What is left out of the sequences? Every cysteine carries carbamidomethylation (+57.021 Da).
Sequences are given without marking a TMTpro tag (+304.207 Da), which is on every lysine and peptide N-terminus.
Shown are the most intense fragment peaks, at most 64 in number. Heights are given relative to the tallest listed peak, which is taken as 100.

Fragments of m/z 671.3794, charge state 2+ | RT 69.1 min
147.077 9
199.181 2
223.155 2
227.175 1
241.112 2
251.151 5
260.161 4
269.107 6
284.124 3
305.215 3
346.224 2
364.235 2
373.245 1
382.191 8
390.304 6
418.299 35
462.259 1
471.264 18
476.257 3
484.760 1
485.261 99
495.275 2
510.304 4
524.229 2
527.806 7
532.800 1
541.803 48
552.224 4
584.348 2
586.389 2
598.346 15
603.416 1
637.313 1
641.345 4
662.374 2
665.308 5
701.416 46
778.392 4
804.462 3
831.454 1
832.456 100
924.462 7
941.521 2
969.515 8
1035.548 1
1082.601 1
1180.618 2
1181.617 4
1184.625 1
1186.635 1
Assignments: 147.077 y1, 260.161 y2, 373.245 y3, 510.304 y4, 641.345 y5, 924.462 y8, 418.299 b1, 586.389 b3, 701.416 b4, 832.456 b5, 969.515 b6, 485.261 b6^2, 1082.601 b7, 541.803 b7^2, 598.346 b8^2, 476.257 b6-H2O^2, 532.800 b7-H2O^2, 390.304 a1, 804.462 a5, 941.521 a6, 662.374 p-H2O^2, 199.181 internal-LL-CO, 223.155 internal-HL-CO, 227.175 internal-LL, 241.112 internal-MH-CO, 251.151 internal-HL, 269.107 internal-MH, 284.124 internal-PAD, 364.235 internal-HLL, 382.191 internal-MHL, 495.275 internal-MHLL, 552.224 internal-PADMH, 665.308 internal-PADMHL, 305.215 whole tag
First choice: IPADMHLLQ - 99%
Elemental formula: C54[13C]7H101N13[15N]2O16S
Theoretical neutral mass: 1340.7447 Da
Cleavages seen: 7 of 8
Taxon: Mus musculus
Observed mass: 1340.744 Da
Order not shown by the fragments: P2-A3

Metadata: The sample originates from Mus musculus. Experimental condition: extract: streptavidin-enriched biotinylated proteins; fraction: fraction 6. Protease used: trypsin. Fragmentation was carried out by HCD.